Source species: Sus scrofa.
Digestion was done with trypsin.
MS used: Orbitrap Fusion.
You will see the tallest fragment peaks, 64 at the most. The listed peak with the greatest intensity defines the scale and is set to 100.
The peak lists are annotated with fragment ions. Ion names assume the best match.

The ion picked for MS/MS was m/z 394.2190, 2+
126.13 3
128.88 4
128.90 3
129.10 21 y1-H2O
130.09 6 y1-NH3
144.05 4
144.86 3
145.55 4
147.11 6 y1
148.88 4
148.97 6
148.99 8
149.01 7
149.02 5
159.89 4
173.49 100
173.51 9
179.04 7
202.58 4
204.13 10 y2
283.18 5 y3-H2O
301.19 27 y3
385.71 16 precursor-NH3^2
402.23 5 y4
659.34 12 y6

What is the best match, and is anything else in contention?
KEQTPGK
Probability correct: 99%

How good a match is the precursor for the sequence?
m/z (calc) = 394.2191; error = -0.2 ppm.

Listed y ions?
y1, y2, y3, y4 and y6.